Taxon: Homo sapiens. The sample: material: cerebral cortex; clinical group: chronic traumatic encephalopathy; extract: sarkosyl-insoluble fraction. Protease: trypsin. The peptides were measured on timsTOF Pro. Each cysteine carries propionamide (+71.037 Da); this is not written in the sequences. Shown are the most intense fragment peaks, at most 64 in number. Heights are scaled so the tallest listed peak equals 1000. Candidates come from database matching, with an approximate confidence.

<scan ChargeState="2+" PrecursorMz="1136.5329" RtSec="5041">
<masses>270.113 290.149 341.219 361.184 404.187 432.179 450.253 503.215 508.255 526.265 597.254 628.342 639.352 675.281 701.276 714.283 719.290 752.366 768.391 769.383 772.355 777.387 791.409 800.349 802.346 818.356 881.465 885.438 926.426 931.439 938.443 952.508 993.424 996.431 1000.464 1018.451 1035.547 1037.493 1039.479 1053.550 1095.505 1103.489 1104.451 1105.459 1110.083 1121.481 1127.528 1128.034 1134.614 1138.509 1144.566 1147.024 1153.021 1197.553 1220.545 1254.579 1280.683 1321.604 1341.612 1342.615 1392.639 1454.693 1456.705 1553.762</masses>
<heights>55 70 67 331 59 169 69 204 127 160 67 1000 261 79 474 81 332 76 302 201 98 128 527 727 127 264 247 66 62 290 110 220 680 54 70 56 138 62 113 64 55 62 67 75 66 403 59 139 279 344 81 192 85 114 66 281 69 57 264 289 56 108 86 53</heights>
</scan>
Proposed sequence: (fo)-DLYANNVLSGGTTM(ox)YPGIADR, 0.75
Peak assignments: y2 290.149, y3 361.184, y6 628.342, b6-H2O 701.276, b6 719.290, y15-H2O(2+) 768.391, y15(2+) 777.387, y7 791.409, b7-H2O 800.349, b7 818.356, b8 931.439, y8 938.443, b9-H2O 1000.464, y9 1039.479, precursor-H2O(2+) 1127.528, precursor-NH3(2+) 1128.034, y11 1197.553, y12 1254.579, y13 1341.612, y13 isotope 1342.615, y14 1454.693, y15 1553.762